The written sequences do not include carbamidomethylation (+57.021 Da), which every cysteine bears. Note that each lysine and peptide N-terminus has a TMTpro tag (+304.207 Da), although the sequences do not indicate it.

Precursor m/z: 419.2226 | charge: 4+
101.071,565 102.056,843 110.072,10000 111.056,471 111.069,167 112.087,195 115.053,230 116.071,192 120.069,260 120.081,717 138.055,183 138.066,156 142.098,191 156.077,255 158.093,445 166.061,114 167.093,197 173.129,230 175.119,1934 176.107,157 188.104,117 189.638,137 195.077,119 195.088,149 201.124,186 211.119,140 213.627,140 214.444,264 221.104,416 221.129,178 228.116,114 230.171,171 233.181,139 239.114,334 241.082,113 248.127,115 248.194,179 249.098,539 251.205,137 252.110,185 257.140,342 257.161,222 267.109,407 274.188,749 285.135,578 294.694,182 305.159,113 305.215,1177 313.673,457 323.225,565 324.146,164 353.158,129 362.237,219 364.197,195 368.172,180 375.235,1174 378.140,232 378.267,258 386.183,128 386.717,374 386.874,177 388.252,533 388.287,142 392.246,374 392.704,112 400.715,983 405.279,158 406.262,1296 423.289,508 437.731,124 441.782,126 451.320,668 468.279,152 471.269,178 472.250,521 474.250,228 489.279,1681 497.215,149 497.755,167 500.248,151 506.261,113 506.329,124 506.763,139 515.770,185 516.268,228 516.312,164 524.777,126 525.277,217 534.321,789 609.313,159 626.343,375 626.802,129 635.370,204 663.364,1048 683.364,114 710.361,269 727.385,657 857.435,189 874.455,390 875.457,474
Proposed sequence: TQEHFTHNTVR [0.99]
PTMs: only the fixed ones
Elemental formula: C66[13C]7H113N21[15N]2O22
Calculated mass: 1672.8606 Da
Matched intensity: 75%
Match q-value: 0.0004
Organism: Homo sapiens
Precursor neutral mass: 1672.861 Da
Order taken from the database: none
Fragment matches: 175.119 = y1+ | 274.188 = y2+ | 375.235 = y3+ | 489.279 = y4+ | 626.343 = y5+ | 313.673 = y5++ | 727.385 = y6+ | 364.197 = y6++ | 874.455 = y7+ | 437.731 = y7++ | 506.261 = y8++ | 406.262 = b1+ | 534.321 = b2+ | 663.364 = b3+ | 400.715 = b4++ | 474.250 = b5++ | 524.777 = b6++ | 158.093 = y1-NH3+ | 257.161 = y2-NH3+ | 471.269 = y4-H2O+ | 472.250 = y4-NH3+ | 609.313 = y5-NH3+ | 305.159 = y5-NH3++ | 710.361 = y6-NH3+ | 857.435 = y7-NH3+ | 516.312 = b2-H2O+ | 515.770 = b6-H2O++ | 378.267 = a1+ | 506.329 = a2+ | 635.370 = a3+ | 173.129 = internal TV-CO | 201.124 = internal TV | 211.119 = internal TH-CO | 221.104 = internal TH-H2O | 239.114 = internal TH | 249.098 = internal EH-H2O | 252.110 = internal HN | 257.140 = internal HF-CO | 267.109 = internal EH | 285.135 = internal HF | 353.158 = internal THN | 368.172 = internal HFT-H2O | 386.183 = internal HFT | 101.071 = imm. Q | 102.056 = imm. E | 110.072 = imm. H | 112.087 = imm. R-NH3 | 120.081 = imm. F | 305.215 = intact tag | 506.763 = y8++ M+1 | 516.268 = b6-H2O++ M+1

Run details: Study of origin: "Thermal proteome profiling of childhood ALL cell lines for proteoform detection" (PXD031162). This one is from Homo sapiens. Proteins were digested with trypsin. For these measurements the instrument was Q Exactive HF and fragmentation was done by HCD.